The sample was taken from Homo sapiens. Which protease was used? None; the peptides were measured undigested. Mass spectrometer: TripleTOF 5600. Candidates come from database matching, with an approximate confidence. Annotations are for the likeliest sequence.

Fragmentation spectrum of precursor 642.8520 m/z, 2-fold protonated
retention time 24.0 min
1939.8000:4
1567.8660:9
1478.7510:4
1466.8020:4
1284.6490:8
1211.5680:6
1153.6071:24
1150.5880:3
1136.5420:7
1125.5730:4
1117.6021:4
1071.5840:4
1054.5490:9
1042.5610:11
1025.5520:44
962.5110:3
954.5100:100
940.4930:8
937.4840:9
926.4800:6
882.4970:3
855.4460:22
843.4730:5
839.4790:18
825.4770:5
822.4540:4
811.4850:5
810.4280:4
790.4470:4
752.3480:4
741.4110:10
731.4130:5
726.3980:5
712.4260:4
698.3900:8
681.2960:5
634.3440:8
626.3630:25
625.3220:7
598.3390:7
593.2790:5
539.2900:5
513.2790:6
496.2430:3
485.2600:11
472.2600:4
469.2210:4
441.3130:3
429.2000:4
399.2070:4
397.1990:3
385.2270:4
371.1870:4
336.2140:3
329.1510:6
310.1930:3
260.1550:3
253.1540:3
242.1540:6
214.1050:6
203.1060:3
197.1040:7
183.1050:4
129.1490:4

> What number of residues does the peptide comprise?
The peptide has 12 residues.

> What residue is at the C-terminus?
Leucine or isoleucine [L/I].

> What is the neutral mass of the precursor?
A neutral mass of 1283.689 Da follows from (m/z − 1.00728) × 2.

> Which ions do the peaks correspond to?
843.4730 -> y8, 1071.5840 -> y10, 329.1510 -> b3, 598.3390 -> b5, 726.3980 -> b7, 839.4790 -> b8, 954.5100 -> b9, 1025.5520 -> b10, 513.2790 -> b10^2, 1153.6071 -> b11, 242.1540 -> y2-H2O, 429.2000 -> y4-NH3, 825.4770 -> y8-H2O, 1054.5490 -> y10-NH3, 822.4540 -> b8-NH3, 937.4840 -> b9-NH3, 811.4850 -> a8, 634.3440 -> parent-NH3^2, 385.2270 -> int DLR

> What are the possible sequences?
VNDLRGALDAQL (99%)

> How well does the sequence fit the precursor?
The calculated m/z is 642.8490, so the error is +4.7 ppm.

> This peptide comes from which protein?
Solute carrier family 38 member 10 (SLC38A10, Q9HBR0), residues 1082 to 1093.